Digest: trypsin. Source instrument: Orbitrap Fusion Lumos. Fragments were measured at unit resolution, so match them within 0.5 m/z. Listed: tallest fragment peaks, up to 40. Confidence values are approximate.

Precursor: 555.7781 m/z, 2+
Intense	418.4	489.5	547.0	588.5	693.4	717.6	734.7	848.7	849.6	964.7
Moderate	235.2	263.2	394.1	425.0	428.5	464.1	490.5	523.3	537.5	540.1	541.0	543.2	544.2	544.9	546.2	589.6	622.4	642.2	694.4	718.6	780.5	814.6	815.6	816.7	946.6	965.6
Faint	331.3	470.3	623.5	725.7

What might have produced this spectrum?
1) DFMEVASALK (99%)

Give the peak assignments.
235.2  a2
263.2  b2
331.3  y3
394.1  b3
418.4  y4
425.0  y8²⁺
489.5  y5
490.5  y5 iso1
523.3  b4
547.0  prec-H2O²⁺
588.5  y6
589.6  y6 iso1
622.4  b5
623.5  b5 iso1
693.4  b6
694.4  b6 iso1
717.6  y7
718.6  y7 iso1
780.5  b7
848.7  y8
849.6  y8 iso1
946.6  b9-H2O
964.7  b9
965.6  b9 iso1

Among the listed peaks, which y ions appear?
y3, y4, y5, y6, y7 and y8.

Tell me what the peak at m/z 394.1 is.
You are looking at b3 at m/z 394.1, which corresponds to the first 3 residues (DFM), charge 1+.

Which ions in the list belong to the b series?
b2, b3, b4, b5, b6, b7 and b9.